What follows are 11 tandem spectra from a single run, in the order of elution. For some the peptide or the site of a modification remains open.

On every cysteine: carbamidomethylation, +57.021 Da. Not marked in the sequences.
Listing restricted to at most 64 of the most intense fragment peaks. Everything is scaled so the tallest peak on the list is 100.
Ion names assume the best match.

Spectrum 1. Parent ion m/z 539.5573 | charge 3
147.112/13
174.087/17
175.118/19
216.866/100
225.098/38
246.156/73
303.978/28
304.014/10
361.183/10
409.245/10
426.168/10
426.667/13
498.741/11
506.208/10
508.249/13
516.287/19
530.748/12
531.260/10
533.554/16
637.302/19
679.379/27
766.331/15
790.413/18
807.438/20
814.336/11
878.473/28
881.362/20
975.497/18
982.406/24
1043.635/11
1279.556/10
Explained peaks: none
Call: unassigned

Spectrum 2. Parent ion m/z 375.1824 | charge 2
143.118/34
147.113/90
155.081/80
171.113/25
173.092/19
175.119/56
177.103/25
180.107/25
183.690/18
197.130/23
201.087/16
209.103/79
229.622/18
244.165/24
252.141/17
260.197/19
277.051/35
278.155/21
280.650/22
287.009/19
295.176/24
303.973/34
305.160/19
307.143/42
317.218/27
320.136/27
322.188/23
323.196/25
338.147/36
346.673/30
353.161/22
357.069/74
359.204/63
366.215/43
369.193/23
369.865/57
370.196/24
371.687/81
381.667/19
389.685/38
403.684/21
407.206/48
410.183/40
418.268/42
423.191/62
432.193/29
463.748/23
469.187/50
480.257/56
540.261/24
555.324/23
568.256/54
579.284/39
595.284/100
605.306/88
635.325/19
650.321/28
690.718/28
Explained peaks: [(155.08, "b2"), (175.12, "y1"), (305.16, "y2-NH3"), (322.19, "y2"), (346.67, "y6^2+"), (480.26, "y4"), (595.28, "y5")]
Call: GPDSAFR
Reliability: 80%
Runners-up: another sequence or form 20%
Looks chimeric with: HAEMVHTGLK/3 at m/z 374.86, with y1 147.11, b2 209.10, y2 260.20, y3 317.22, b3 338.15, y4 418.27, b4 469.19, y5 555.32, b5 568.26

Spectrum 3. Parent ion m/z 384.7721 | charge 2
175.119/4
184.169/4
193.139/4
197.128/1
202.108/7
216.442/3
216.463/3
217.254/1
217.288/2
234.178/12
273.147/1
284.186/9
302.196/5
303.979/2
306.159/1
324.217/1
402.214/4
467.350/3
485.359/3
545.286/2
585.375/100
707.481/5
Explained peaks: none
Call: no confident match

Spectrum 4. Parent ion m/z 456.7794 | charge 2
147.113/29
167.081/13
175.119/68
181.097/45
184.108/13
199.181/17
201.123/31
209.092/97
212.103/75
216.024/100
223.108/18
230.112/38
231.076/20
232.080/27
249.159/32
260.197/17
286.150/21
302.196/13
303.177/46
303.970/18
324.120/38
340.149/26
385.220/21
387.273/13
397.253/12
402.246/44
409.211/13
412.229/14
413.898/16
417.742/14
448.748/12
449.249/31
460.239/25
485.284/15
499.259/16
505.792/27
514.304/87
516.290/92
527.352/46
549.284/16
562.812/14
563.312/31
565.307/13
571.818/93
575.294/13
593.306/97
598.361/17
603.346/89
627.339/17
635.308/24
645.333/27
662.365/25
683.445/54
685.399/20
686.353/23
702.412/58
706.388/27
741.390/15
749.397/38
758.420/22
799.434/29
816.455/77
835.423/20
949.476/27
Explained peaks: [(147.11, "y1"), (212.10, "b2-H2O"), (230.11, "b2"), (260.20, "y2"), (527.35, "y5"), (683.45, "y7")]
Call: TQGVPAVLK
Reliability: 60%
Runners-up: another sequence or form 40%
Looks chimeric with: EPDLRLENVQR/3 at m/z 456.91, with y1 175.12, y2 303.18, y3 402.25, y4 516.29, y5 645.33, y6 758.42

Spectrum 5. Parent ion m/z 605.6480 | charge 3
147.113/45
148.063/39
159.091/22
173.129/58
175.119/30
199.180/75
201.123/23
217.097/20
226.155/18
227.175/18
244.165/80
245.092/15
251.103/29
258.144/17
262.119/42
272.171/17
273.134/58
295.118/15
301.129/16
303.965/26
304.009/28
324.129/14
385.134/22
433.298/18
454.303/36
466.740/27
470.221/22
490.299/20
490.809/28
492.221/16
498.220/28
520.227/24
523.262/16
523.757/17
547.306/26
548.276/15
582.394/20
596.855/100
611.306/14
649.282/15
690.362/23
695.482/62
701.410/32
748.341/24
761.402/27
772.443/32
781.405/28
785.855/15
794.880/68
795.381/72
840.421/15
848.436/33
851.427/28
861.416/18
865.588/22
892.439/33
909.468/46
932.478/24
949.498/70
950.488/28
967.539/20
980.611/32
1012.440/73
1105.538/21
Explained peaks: none
Call: none found

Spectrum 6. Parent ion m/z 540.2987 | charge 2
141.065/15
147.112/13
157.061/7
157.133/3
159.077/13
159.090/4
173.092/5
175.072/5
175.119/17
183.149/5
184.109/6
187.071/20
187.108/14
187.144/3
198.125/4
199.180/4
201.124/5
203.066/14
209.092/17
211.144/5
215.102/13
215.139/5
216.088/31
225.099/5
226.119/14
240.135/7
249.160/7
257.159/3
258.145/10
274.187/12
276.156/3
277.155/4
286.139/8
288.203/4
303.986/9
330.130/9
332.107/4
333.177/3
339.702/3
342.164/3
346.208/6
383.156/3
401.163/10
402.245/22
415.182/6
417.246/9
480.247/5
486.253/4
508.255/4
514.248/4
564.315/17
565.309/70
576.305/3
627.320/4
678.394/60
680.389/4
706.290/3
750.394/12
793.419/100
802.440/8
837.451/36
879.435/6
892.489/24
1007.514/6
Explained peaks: none
Call: unassigned
Several fragments fit a peptide of similar m/z: SDEWFAAQK/2 at m/z 541.25, with y1 147.11, b2 203.07, b3 332.11, y3 346.21, y4 417.25, y5 564.32, y6 750.39, y7 879.44

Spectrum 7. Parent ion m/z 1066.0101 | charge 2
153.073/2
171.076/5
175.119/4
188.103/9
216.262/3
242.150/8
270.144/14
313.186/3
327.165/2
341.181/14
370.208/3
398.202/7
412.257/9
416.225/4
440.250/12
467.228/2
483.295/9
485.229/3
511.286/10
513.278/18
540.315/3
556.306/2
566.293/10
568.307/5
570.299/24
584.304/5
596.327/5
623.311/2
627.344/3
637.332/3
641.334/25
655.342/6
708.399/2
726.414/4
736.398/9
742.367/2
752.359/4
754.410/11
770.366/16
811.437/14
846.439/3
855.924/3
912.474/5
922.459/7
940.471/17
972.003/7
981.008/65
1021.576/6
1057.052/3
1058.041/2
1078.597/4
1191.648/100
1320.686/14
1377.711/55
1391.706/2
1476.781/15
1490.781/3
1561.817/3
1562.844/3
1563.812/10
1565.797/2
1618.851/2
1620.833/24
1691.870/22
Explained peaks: [(175.12, "y1"), (637.33, "y5"), (736.40, "y6"), (1377.71, "y12")]
Call: SGVYM(+15.99)EAQQNTIGVDFTVR
Reliability: 30%
Runners-up: M(+15.99)RVFGDTSGHSHFRHSTR 15%; another sequence or form 55%

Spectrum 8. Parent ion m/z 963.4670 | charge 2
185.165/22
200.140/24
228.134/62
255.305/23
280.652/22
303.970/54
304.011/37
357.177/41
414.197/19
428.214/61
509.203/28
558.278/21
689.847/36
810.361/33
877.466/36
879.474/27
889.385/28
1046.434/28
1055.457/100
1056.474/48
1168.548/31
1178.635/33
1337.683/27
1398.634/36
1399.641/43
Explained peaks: [(200.14, "a2"), (228.13, "b2"), (357.18, "b3"), (428.21, "b4"), (509.20, "y4"), (810.36, "y7"), (1055.46, "y10"), (1168.55, "y11"), (1398.63, "y13"), (1399.64, "y13 M+1")]
Call: NLEAVETLGSTSTICSDK selected as M+1
Reliability: 90%
Runners-up: none close
Formula: C78H133N21O33S; Explained intensity: 50%

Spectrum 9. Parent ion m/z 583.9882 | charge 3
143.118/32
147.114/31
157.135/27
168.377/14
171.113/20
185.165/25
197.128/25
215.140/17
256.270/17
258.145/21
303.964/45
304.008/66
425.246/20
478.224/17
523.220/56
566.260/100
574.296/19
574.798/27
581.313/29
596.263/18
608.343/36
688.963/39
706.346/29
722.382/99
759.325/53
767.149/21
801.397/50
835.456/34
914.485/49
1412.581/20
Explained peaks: none
Call: unassigned

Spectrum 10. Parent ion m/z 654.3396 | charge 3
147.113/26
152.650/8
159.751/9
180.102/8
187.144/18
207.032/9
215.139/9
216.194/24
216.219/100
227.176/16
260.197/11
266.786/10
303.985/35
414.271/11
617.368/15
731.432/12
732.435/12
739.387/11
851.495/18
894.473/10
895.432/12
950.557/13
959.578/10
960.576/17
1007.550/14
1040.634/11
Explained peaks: none
Call: unassigned

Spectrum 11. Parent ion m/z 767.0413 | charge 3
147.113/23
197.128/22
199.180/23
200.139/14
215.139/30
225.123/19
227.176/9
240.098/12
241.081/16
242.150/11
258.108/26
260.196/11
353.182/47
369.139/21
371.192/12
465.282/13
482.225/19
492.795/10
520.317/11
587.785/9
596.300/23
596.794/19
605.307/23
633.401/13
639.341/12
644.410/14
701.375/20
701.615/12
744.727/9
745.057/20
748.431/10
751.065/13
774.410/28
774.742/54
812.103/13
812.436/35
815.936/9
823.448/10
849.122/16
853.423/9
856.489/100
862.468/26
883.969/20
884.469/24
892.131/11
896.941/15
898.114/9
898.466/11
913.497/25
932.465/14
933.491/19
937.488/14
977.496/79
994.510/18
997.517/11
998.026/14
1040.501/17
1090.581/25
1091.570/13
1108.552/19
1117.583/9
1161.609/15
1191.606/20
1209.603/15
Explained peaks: none
Call: not identified
Several fragments fit a peptide of similar m/z: IITHPNFNGNTLDNDIM(+15.99)LIK/3 at m/z 767.06, with y1 147.11, b2 227.18, y2 260.20, b4 465.28, y4 520.32, y5 633.40, y6 748.43, b7 823.45, y7 862.47, b8 937.49, y8 977.50, b9 994.51, y9 1090.58, b10 1108.55, b11 1209.60

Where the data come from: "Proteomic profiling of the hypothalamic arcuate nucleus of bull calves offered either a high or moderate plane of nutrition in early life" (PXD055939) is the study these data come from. The sample was prepared from Bos taurus. The study asks how a high versus moderate plane of nutrition from 2 to 12 weeks of age affects the proteome of the hypothalamic arcuate nucleus in dairy bull calves, in the context of earlier reproductive development. Arcuate nucleus tissue was collected at 12 weeks of age from calves in both diet groups and analysed by label-free proteomics, alongside miRNA and mRNA sequencing. Recorded for this sample: material: hypothalamic arcuate nucleus. Digestion: trypsin. Instrument and fragmentation method: Q Exactive HF, HCD.